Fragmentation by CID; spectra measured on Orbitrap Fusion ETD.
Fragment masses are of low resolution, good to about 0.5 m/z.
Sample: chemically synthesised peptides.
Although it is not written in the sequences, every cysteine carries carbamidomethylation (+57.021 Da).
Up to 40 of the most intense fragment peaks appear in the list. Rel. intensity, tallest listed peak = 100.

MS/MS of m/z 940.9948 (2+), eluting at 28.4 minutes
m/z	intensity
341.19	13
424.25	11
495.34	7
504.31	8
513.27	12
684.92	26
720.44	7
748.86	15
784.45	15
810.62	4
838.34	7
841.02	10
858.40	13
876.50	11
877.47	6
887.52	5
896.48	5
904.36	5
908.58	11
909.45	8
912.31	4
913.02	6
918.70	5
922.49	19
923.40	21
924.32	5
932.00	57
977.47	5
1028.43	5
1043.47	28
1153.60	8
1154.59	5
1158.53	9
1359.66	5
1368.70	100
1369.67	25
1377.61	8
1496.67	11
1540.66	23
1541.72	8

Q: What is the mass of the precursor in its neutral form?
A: Mass (neutral) 1879.975 Da, computed as (m/z − 1.00728) × 2.

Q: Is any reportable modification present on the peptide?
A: The answer is no.

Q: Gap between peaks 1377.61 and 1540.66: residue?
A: A residue mass of 163.06, that of tyrosine (Y), matches the observed gap of 163.05.

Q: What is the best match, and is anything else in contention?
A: EALAGAPLDNAPKEYPPK (confidence 99%)

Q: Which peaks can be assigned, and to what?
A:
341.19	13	y3
424.25	11	b5-H2O
495.34	7	b6-H2O
504.31	8	y4
513.27	12	b6
684.92	26	y12++
720.44	7	y13++
748.86	15	y14++
784.45	15	y15++
810.62	4	n/a
838.34	7	b9
841.02	10	y16++
858.40	13	y7
876.50	11	y17++
877.47	6	n/a
887.52	5	n/a
896.48	5	n/a
904.36	5	n/a
908.58	11	n/a
909.45	8	n/a
912.31	4	y8-NH3
913.02	6	n/a
918.70	5	n/a
922.49	19	n/a
923.40	21	n/a
924.32	5	n/a
932.00	57	precursor-H2O++
977.47	5	n/a
1028.43	5	n/a
1043.47	28	y9
1153.60	8	n/a
1154.59	5	n/a
1158.53	9	y10
1359.66	5	b14-H2O
1368.70	100	y12
1369.67	25	y12 isotope
1377.61	8	b14
1496.67	11	y14
1540.66	23	b15
1541.72	8	b15 isotope

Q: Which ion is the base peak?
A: The ion observed at m/z 1368.70 is y12. It represents the last 12 residues (PLDNAPKEYPPK), charge 1+.

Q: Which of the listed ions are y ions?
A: y3, y4, y7, y9, y10, y12, y13, y14, y15, y16 and y17.